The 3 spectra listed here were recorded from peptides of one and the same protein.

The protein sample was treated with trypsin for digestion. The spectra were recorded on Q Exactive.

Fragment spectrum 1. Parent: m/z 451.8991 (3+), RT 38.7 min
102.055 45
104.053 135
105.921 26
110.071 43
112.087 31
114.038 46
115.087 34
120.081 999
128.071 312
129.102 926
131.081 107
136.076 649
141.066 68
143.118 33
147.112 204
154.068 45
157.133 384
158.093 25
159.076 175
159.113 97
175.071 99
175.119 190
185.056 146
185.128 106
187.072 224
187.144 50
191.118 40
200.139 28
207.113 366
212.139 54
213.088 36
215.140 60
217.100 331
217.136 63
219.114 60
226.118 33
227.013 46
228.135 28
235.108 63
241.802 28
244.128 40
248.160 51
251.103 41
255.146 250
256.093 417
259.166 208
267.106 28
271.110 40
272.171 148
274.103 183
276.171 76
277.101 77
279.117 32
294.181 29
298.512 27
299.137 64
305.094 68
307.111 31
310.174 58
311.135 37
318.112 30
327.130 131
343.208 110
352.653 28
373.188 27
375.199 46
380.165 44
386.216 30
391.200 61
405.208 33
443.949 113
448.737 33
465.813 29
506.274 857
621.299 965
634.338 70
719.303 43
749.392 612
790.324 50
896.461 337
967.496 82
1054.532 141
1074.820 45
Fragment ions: y1 175.119, y2 272.171, y3 343.208, y4 506.274, y5 621.299, y6 749.392, y6²⁺ 375.199, y7 896.461, y7²⁺ 448.737, y8 967.496, y9 1054.532, b2 185.128, y1-NH3 158.093, y2-NH3 255.146, a2 157.133, int SA-CO 131.081, int SA-H2O 141.066, int SA 159.076, int AD 187.072, int AF-CO 191.118, int YA-CO 207.113, int AF 219.114, int YA 235.108, int KD 244.128, int ADS-H2O 256.093, int ADS 274.103, int FK 276.171, int FKD 391.200, imm(R-NH3) 112.087, imm(F) 120.081, imm(Y) 136.076
Putative peptide: IADSAFKDYAPR, probability 99%

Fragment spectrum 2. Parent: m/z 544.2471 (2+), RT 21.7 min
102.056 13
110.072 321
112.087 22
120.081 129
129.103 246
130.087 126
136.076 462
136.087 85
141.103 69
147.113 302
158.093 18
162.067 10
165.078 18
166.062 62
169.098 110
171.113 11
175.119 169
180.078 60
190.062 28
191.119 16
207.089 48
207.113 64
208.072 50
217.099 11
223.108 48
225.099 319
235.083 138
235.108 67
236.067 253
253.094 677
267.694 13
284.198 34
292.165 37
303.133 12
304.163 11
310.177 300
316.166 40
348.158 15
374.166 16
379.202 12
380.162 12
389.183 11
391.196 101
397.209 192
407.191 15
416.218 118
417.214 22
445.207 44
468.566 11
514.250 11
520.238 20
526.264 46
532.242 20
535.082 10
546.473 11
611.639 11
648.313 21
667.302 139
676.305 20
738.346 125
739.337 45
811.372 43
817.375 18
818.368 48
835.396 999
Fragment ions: y1 175.119, y2 304.163, y3 391.196, y4 520.238, y5 667.302, y6 738.346, y7 835.396, b2 253.094, y1-NH3 158.093, y3-NH3 374.166, y7-NH3 818.368, b2-H2O 235.083, a2 225.099, int PA-CO 141.103, int PA 169.098, int PAF 316.166, int AFE 348.158, int PAFE 445.207, int PAFES 532.242, imm(E) 102.056, imm(H) 110.072, imm(R-NH3) 112.087, imm(F) 120.081
Putative peptide: DHPAFESER, probability 99%

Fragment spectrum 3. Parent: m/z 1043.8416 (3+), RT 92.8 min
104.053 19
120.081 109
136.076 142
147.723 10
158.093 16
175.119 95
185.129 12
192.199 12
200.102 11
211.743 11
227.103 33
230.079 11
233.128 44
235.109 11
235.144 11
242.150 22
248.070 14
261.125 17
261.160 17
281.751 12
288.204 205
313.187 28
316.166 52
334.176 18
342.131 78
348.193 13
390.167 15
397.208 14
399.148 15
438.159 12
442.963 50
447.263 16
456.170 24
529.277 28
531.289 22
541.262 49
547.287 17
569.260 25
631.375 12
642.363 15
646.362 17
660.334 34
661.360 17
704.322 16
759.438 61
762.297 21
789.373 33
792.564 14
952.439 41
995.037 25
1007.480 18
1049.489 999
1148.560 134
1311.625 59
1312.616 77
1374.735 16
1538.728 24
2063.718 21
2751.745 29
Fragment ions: y1 175.119, y2 288.204, y4 531.289, y5 660.334, y6 789.373, y7 952.439, y8 1049.489, y9 1148.560, y10 1311.625, y13 1538.728, b3 334.176, b4 447.263, b6 646.362, b7 759.438, y1-NH3 158.093, b3-H2O 316.166, int AL 185.129, int QA 200.102, int PE 227.103, int DGG 230.079, int PY-CO 233.128, int SF 235.109, int LQ 242.150, int SC(+57.02) 248.070, int PY 261.125, int FL 261.160, int LQA 313.187, int PED 342.131, int SFL 348.193, int PYE 390.167, int PEDGG 456.170, int PEDGGL 569.260, int PYEEQD 762.297, imm(M) 104.053, imm(F) 120.081, imm(Y) 136.076
Putative peptide: VSFLQALLSC(+57.02)MPEDGGLYVPYEEQDLR, probability 99%

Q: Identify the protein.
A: Putative threonine synthase (FUT82_09745, A0A0B7GSZ3, Treponema phagedenis).

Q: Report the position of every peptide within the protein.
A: VSFLQALLSCMPEDGGLYVPYEEQDLR (13-39), IADSAFKDYAPR (75-86), DHPAFESER (385-393).

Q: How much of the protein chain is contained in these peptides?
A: Together they cover 48 out of 437 residues (11%).